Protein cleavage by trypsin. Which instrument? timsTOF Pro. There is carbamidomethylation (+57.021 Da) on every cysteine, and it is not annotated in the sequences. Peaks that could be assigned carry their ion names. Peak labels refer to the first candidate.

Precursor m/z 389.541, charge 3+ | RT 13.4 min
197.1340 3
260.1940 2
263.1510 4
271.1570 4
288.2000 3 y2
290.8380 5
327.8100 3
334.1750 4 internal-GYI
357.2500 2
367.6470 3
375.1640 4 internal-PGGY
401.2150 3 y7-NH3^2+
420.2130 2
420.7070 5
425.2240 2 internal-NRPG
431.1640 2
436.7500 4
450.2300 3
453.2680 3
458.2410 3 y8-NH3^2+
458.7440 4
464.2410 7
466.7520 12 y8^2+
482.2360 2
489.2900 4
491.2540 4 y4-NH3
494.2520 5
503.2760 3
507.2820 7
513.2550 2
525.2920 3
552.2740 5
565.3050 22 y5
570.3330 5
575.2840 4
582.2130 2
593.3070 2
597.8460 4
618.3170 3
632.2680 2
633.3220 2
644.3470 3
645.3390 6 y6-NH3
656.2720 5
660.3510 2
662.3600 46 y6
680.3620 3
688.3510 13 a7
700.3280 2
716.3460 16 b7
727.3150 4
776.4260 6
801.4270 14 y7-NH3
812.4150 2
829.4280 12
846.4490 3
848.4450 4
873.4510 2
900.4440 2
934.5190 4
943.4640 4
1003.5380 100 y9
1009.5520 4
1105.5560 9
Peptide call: YANRPGGYIR (confidence 0.99)
Mods: none; Intensity explained: 58%; Order not fixed by the main ion series: N3-R4, I9-R10